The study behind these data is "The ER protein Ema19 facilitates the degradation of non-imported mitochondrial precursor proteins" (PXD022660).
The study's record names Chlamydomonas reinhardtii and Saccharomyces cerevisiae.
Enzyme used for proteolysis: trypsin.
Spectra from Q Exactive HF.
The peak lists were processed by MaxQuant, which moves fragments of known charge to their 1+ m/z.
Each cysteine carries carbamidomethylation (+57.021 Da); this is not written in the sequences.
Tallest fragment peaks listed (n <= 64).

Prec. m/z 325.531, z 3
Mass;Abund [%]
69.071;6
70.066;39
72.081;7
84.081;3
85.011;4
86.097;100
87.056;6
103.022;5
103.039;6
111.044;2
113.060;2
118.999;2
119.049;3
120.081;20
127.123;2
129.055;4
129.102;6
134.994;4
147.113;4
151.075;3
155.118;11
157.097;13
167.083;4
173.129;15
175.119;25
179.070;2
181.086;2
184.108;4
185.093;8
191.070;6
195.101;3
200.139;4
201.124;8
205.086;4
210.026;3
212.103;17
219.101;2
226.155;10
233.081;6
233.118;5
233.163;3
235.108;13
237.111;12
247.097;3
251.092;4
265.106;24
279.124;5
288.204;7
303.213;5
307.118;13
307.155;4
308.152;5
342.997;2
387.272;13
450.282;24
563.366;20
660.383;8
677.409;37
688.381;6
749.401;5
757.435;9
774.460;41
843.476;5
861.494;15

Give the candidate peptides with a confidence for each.
ISPNIFKR, 99%

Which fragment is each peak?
{"immonium P": 70.066, "immonium K-NH3": 84.081, "immonium L/I": 86.097, "immonium N": 87.056, "immonium F": 120.081, "internal SP-CO": 157.097, "internal SP-H2O": 167.083, "a2": 173.129, "y1": 175.119, "internal PN-CO": 184.108, "internal SP": 185.093, "b2": 201.124, "internal PN": 212.103, "y2": 303.213, "y3": 450.282, "y4": 563.366, "y5-NH3": 660.383, "y5": 677.409, "y6-NH3": 757.435, "y6": 774.460, "y7-H2O": 843.476, "y7": 861.494}

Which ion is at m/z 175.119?
m/z 175.119 is assigned as y1, that is, the last residue (R), charge 1+.

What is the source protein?
C-1-tetrahydrofolate synthase, mitochondrial (MIS1, P09440, Saccharomyces cerevisiae), residues 383 to 390.

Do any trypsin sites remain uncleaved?
Yes, 1: after K7.